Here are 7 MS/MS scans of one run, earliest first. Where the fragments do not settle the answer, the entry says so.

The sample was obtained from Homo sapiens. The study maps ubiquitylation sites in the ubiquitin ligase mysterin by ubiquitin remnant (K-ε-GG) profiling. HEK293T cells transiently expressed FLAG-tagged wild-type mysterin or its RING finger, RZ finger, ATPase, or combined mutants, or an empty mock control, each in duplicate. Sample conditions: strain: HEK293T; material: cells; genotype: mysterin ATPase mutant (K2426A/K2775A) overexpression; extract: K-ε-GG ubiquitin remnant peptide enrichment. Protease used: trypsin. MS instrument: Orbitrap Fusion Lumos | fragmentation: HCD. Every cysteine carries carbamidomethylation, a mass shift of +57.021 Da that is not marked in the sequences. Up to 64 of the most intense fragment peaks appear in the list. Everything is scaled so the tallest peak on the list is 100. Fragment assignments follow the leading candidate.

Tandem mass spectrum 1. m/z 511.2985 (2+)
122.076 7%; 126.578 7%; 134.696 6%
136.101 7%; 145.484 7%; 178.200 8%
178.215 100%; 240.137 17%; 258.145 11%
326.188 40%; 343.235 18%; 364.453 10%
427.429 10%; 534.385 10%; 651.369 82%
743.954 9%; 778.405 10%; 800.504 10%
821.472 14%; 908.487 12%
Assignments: y4 at 651.369, y4++ at 326.188, y6 at 821.472, b3 at 258.145, b3-H2O at 240.137
Candidate peptides: {"LSGLPK[GG]HR": 0.90}

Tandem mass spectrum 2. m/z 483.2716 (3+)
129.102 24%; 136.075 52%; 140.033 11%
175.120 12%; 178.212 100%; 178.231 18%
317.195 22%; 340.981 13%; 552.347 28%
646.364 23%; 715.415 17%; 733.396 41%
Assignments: y1 at 175.120, y3 at 317.195, y5 at 646.364, y6 at 733.396, b6 at 552.347, b7 at 715.415, imm(Y) at 136.075
Candidate peptides: {"KGIGPVYSSK[GG]AAR": 0.90}

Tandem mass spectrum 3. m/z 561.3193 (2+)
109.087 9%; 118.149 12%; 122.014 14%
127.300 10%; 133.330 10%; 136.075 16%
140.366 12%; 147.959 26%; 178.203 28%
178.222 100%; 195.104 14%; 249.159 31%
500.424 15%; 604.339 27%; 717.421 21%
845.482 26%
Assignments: y5 at 604.339, y6 at 717.421, y7 at 845.482, a2 at 249.159, imm(Y) at 136.075
Candidate peptides: {"LYQLSK[GG]AGK": 0.60, "LYQLSKAGK[GG]": 0.30}

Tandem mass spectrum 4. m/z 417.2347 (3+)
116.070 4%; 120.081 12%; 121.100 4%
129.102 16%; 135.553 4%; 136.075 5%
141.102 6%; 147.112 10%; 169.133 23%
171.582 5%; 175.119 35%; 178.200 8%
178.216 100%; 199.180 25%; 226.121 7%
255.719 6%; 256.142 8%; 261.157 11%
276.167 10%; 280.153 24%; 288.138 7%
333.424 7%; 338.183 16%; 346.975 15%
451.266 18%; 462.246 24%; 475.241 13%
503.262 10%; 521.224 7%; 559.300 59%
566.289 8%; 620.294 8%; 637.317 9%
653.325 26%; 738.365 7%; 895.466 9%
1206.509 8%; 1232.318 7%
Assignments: y1 at 175.119, y2 at 338.183, y3 at 451.266, y4 at 566.289, y5 at 653.325, y6 at 895.466, y7-H2O++ at 503.262, a2 at 199.180, imm(Y) at 136.075
Candidate peptides: {"LLQK[GG]SDLYR": 0.99}

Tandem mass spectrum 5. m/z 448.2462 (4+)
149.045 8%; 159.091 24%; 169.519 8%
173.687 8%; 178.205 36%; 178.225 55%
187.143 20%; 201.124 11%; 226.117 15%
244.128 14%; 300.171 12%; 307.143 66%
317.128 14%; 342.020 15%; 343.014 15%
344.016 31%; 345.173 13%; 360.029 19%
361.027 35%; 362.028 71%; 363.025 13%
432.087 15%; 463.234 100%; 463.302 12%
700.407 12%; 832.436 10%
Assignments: y2 at 307.143, y4 at 463.234, b2 at 244.128, b3 at 345.173, b5 at 700.407, b2-H2O at 226.117, internal GVC at 317.128, imm(W) at 159.091
Candidate peptides: {"DKTIK[GG]LWNTLGVCK": 0.85, "another sequence or form": 0.15}

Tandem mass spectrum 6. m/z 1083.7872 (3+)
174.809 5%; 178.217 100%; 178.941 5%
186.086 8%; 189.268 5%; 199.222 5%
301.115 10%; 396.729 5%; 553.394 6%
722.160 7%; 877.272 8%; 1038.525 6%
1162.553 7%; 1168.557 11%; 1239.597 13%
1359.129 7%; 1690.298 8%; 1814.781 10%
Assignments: y8 at 1168.557, y9 at 1239.597, y14 at 1814.781, b2 at 186.086, b3 at 301.115, b8-NH3 at 877.272
Candidate peptides: {"NADMSEDMQQDAVDCATQAMEK[GG]YNIEK": 0.60, "another sequence or form": 0.40}

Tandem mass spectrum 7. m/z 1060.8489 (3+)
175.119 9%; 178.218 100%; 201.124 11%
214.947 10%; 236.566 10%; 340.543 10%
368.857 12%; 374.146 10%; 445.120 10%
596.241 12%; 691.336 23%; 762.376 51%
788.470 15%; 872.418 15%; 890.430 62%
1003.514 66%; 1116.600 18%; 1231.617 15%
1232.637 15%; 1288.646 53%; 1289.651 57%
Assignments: y1 at 175.119, y6 at 691.336, y7 at 762.376, y8 at 890.430, y9 at 1003.514, y10 at 1116.600, y11 at 1231.617, y12 at 1288.646, b6 at 788.470, y8-H2O at 872.418, internal SL at 201.124, y12 13C at 1289.651
Candidate peptides: {"TLFK[GG]LASETEDNDNSLGDILQASDNLSR": 0.90}